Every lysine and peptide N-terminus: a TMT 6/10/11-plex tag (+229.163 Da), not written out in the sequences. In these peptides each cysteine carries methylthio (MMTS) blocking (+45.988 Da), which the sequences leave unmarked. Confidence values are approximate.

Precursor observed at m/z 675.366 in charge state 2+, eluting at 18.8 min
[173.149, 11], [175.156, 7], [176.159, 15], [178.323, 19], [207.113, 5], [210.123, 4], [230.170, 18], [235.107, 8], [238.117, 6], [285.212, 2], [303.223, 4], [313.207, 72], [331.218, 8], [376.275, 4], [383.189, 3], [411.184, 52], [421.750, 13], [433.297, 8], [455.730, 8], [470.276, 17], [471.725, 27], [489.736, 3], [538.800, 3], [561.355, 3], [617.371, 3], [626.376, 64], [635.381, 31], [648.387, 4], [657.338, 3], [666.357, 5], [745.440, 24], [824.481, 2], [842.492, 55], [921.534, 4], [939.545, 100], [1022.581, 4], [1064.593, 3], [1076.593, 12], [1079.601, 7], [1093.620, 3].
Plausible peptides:
#1 T[Phospho]PPPSQGK | high
Chemical formula: C51[13C]8H99N12[15N]2O19P
Explained intensity: 59%
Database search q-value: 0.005
Organism: Mus musculus
Fragment assignments: y1 (376.28) | y2 (433.30) | y3 (561.36) | y4 (648.39) | y5 (745.44) | y6 (842.49) | y6++ (421.75) | y7 (939.55) | y7++ (470.28) | b1 (411.18) | y6-H2O (824.48) | y7-H2O (921.53) | a1 (383.19) | precursor-H3PO4++ (626.38) | precursor-H2O++ (666.36) | tag ion (230.17)

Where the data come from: The biological source of the sample is Mus musculus. Recorded for this sample: strain: C57BL/6J; material: quadriceps muscle; extract: TiO2 phosphopeptide enrichment (acetyl-lysine flow-through); sex: male; mixed groups: young, aged, aged + Corylin, pooled reference. Enzyme: trypsin. Instrument of acquisition: Orbitrap Fusion Lumos.